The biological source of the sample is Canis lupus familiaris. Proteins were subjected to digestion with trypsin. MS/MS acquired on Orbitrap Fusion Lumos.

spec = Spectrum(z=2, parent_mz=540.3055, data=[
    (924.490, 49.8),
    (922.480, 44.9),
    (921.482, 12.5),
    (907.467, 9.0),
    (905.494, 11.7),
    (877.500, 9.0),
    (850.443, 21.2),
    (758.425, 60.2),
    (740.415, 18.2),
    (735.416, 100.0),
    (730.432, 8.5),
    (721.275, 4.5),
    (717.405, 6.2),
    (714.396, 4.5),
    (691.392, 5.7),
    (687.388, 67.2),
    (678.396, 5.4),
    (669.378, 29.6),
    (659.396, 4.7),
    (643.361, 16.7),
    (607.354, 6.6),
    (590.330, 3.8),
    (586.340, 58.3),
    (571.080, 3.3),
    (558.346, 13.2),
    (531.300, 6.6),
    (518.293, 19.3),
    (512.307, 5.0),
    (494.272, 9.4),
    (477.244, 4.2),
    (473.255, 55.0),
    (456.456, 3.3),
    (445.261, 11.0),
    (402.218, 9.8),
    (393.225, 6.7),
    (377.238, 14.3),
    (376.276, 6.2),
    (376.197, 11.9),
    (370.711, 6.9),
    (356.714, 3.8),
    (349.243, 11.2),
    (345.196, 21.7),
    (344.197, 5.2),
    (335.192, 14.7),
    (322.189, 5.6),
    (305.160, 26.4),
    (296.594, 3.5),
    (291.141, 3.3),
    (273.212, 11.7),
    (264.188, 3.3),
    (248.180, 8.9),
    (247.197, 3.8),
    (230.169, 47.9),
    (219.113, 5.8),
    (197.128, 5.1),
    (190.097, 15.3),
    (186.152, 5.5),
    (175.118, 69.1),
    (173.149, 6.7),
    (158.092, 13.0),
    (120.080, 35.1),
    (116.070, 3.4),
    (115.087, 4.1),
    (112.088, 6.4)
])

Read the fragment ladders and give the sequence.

Precursor m/z = 540.3055, charge = 2+, neutral mass = 1078.596 Da.

y ladder, starting at 19.018 for water plus a proton, read from the C-terminus:
y1 175.118: +156.100 = R
y2 322.189: +147.071 = F
y3 393.225: +71.036 = A
y4 494.272: +101.047 = T
y5 607.354: +113.082 = L/I
y6 678.396: +71.042 = A
y7 735.416: +57.020 = G
MH+ exceeds the last y ion by 344.19, corresponding to D with the terminal +229.16

b fragments, read from the N-terminus, starting with one proton (1.007):
b1 345.196: +344.189 = D with the terminal +229.16
b2 402.218: +57.022 = G
b3 473.255: +71.037 = A
b4 586.340: +113.085 = L/I
b5 687.388: +101.048 = T
b6 758.425: +71.037 = A
b7 905.494: +147.069 = F
The whole peptide (MH+ - H2O) lies 156.10 above the last b ion, matching R

The matched peptide reads [TMT6plex]-DGALTAFR and has a calculated mass of 1078.597 Da. The steps do not tell L from I, so the letters chosen there are not shown by the ladders.

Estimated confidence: confident
Annotation: imm. R-NH3 (112.088) | imm. F (120.080) | y1-NH3 (158.092) | y1 (175.118) | int(AF) (219.113) | whole tag (230.169) | y2-NH3 (305.160) | y2 (322.189) | b1 (345.196) | y3-NH3 (376.197) | y3 (393.225) | b2 (402.218) | a3 (445.261) | b3 (473.255) | y4-NH3 (477.244) | y4 (494.272) | parent-H2O++ (531.300) | a4 (558.346) | b4 (586.340) | y5-NH3 (590.330) | y5 (607.354) | a5 (659.396) | b5-H2O (669.378) | y6 (678.396) | b5 (687.388) | y7-H2O (717.405) | a6 (730.432) | y7 (735.416) | b6-H2O (740.415) | b6 (758.425) | a7 (877.500) | b7 (905.494)